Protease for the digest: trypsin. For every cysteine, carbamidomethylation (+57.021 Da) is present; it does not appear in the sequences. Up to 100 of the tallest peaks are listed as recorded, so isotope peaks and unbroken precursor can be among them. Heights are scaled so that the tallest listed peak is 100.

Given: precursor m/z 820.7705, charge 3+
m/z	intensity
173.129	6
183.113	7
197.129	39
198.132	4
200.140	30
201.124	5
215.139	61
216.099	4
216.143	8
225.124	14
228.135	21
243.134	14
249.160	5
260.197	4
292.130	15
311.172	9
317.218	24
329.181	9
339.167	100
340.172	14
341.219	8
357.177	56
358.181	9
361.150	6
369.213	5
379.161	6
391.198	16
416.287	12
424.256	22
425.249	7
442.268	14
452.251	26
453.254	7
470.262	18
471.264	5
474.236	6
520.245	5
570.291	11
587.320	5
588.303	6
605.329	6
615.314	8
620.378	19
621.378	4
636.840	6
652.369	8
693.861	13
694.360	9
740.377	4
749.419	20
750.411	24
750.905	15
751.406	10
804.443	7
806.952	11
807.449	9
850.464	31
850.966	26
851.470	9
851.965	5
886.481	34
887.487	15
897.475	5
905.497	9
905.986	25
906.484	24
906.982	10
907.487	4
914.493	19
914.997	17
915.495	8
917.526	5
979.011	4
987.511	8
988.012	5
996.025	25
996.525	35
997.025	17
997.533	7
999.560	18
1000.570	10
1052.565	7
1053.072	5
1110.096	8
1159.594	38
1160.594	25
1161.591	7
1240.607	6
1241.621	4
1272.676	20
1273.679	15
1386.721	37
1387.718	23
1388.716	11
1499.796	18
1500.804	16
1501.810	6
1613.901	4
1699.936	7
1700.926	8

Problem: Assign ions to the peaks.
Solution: 260.197 is y2 +IK; 317.218 is y3 +G; 416.287 is y4 +V; 620.378 is y6 +GF; 749.419 is y7 +E; 886.481 is y8 +H; 999.560 is y9 +L; 1159.594 is y10 +C; 1272.676 is y11 +L; 636.840 is y11^2; 1386.721 is y12 +N; 693.861 is y12^2; 1499.796 is y13 +L; 750.411 is y13^2; 806.952 is y14^2 +L; 1699.936 is y15 +S; 850.464 is y15^2; 914.493 is y16^2 +Q; 996.025 is y17^2 +Y; 1052.565 is y18^2 +L; 243.134 is b2 +EI; 357.177 is b3 +N; 470.262 is b4 +L; 905.497 is y16-H2O^2; 905.986 is y16-NH3^2; 987.511 is y17-NH3^2; 225.124 is b2-H2O; 339.167 is b3-H2O; 452.251 is b4-H2O; 615.314 is b5-H2O; 215.139 is a2; 329.181 is a3; 442.268 is a4; 173.129 is int. SL-CO; 183.113 is int. SL-H2O; 200.140 is int. IN-CO; 201.124 is int. SL; 216.099 is int. QS; 228.135 is int. IN; 292.130 is int. YQ; 341.219 is int. INL; 361.150 is int. YQS-H2O; 379.161 is int. YQS; 391.198 is int. NLY; 216.143 is a2 iso1; 340.172 is b3-H2O iso1; 358.181 is b3 iso1; 453.254 is b4-H2O iso1; 471.264 is b4 iso1; 621.378 is y6 iso1; 694.360 is y12^2 iso1; 807.449 is y14^2 iso1; 850.966 is y15^2 iso1; 851.470 is y15^2 iso2; 851.965 is y15^2 iso3; 887.487 is y8 iso1; 906.484 is y16-NH3^2 iso1; 906.982 is y16-NH3^2 iso2; 907.487 is y16-NH3^2 iso3; 914.997 is y16^2 iso1; 915.495 is y16^2 iso2; 988.012 is y17-NH3^2 iso1; 996.525 is y17^2 iso1; 997.025 is y17^2 iso2; 997.533 is y17^2 iso3; 1000.570 is y9 iso1; 1053.072 is y18^2 iso1; 1160.594 is y10 iso1; 1161.591 is y10 iso2; 1273.679 is y11 iso1; 1387.718 is y12 iso1; 1388.716 is y12 iso2; 1500.804 is y13 iso1; 1501.810 is y13 iso2; 1700.926 is y15 iso1

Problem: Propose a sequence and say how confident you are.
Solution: EINLYQSLLNLCLHEGFVGIK
How sure: confident, 99%